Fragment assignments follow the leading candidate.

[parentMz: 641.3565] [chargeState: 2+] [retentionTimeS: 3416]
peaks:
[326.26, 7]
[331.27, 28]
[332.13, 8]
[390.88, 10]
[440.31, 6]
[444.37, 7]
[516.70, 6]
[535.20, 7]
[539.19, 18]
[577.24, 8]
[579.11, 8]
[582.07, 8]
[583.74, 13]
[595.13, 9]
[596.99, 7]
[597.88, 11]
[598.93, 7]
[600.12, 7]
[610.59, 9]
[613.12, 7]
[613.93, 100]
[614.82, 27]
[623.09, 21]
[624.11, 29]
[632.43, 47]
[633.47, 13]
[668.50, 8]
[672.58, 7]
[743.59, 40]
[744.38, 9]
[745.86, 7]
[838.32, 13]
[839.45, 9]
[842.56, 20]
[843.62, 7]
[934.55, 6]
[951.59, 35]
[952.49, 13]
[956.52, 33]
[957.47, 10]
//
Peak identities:
- 331.27: y3
- 444.37: y4
- 743.59: y7
- 842.56: y8
- 956.52: y9
- 326.26: b3
- 440.31: b4
- 539.19: b5
- 668.50: b6
- 838.32: b8
- 951.59: b9
- 934.55: b9-NH3
- 632.43: p-H2O++
- 839.45: b8 isotope
- 843.62: y8 isotope
- 952.49: b9 isotope
- 957.47: y9 isotope
Best hit: DPINVEGLLPSK [0.99]
PTMs: none
Molecular formula: C57H96N14O19
Calculated mass: 1280.6976 Da
Intensity explained: 48%
Protein: Transcription factor E2F6 (E2F6, O75461)
Residues: 28-39
Species: Homo sapiens
Neutral mass: 1280.698 Da

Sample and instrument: Species sampled: Homo sapiens. The proteins were cleaved with trypsin. Instrument: LTQ Orbitrap Velos (fragmentation by CID). Expect fragment mass errors of up to 0.5 m/z.